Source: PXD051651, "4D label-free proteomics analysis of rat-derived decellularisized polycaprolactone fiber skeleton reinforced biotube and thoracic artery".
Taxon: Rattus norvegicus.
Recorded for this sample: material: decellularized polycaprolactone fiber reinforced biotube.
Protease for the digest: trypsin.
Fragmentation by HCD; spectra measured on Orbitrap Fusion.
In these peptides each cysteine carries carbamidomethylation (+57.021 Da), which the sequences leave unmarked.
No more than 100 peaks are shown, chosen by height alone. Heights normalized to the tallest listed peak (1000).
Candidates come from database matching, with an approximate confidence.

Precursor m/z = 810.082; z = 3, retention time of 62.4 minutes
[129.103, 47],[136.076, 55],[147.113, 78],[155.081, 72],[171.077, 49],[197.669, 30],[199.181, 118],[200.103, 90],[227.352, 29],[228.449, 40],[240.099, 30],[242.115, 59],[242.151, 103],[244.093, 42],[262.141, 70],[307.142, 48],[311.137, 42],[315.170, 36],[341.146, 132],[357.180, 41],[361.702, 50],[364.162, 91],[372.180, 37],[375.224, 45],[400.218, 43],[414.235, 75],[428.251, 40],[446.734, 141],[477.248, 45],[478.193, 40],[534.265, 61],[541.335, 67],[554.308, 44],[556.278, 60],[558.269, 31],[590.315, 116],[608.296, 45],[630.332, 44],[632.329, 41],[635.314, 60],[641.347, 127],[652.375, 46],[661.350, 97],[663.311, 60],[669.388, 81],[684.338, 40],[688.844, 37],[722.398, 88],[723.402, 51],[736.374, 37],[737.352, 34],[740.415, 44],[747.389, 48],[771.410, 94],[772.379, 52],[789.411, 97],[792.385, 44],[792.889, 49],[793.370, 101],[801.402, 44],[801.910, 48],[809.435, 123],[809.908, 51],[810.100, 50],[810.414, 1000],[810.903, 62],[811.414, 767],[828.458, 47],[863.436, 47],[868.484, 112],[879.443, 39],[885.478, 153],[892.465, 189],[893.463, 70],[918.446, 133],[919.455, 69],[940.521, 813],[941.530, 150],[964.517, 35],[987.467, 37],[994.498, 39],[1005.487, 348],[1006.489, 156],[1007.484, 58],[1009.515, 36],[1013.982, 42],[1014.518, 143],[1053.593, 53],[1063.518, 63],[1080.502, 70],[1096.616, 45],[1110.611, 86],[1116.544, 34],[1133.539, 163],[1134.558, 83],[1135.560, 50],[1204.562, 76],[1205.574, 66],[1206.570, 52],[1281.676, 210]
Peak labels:
  147.113 y1
  262.141 y2
  375.224 y3
  590.315 y5
  661.350 y6
  789.411 y7
  918.446 y8
  1005.487 y9
  1133.539 y10
  1204.562 y11
  428.251 b4
  541.335 b5
  669.388 b6
  868.484 b8
  1096.616 b10
  129.103 y1-H2O
  771.410 y7-H2O
  772.379 y7-NH3
  987.467 y9-H2O
  558.269 y10-H2O 2+
  652.375 b6-NH3
  199.181 a2
  357.180 internal QLD
  400.218 internal ASQL
  919.455 y8 iso1
  1006.489 y9 iso1
  1007.484 y9 iso2
  1205.574 y11 iso1
  1206.570 y11 iso2
Suggested sequence: LISNLQAQLDQAQSEQASQLDK, probability 99%
Calculated monoisotopic mass: 2427.2241 Da
Backbone bonds with an ion: 15 of 21
Protein: Golgin B1 (Golgb1, G3V6A8)
Residues: 157-178
Organism: Rattus norvegicus
Precursor neutral mass: 2427.224 Da
Order not fixed by the main ion series: L1-N4, A7-Q8, L9-D10, S18-Q19